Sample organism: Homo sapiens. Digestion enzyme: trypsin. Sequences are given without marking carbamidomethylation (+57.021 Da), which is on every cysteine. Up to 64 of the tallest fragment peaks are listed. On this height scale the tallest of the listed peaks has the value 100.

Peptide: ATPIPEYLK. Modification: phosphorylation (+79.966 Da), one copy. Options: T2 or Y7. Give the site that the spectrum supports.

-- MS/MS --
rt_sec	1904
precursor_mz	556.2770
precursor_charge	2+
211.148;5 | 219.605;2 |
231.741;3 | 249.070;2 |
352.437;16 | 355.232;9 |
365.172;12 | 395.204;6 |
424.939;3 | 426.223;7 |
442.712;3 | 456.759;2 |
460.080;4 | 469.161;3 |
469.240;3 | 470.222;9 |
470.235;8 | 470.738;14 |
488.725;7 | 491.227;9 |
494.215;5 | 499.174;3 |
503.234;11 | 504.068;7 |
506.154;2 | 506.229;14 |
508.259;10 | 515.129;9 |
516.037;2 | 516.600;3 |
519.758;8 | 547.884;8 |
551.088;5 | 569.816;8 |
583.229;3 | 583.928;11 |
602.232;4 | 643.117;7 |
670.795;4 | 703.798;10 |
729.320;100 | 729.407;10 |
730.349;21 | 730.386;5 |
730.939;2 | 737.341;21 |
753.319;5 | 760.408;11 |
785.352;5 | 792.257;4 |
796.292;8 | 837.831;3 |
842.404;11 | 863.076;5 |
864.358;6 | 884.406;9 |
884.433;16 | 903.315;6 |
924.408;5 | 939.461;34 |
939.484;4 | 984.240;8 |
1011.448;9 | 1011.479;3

On the basis of y3 at 503.234, y5 at 729.320 and y7 at 939.461, the site that fits is Y7, not T2. The site of modification is Y7; the peptide is ATPIPEY(+79.97)LK.

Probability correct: 98%
Annotated peaks: y3 +Y(+79.97)LK at 503.234; y5 +PE at 729.320; y6 +I at 842.404; y7 +P at 939.461; y7^2 at 470.235